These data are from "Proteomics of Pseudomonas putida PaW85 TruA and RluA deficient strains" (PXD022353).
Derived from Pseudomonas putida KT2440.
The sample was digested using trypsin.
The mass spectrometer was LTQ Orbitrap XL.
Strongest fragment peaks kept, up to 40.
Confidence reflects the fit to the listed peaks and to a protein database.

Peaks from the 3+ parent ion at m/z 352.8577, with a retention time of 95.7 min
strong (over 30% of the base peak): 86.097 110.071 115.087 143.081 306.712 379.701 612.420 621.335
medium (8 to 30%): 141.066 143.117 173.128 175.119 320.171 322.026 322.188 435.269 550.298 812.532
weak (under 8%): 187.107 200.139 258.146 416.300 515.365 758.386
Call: ANLHADLFR [almost certain, 98%]
Mods: none | Calculated mass: 1055.5512 Da | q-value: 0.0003 | Protein's organism: Pseudomonas putida | Observed mass: 1055.551 Da
Peak labels:
ion	m/z
y(1) +R	175.119
y(2) +F	322.188
y(3) +L	435.269
y(4) +D	550.298
y(5) +A	621.335
y(6)++ +H	379.701
imm. L/I	86.097
imm. H	110.071
Apparently also in the isolation window: AAVSLPVIRK, charge 3, m/z 351.90; its peaks: b(2) 143.081, y(3) 416.300, y(4) 515.365, y(5) 612.420, y(7) 812.532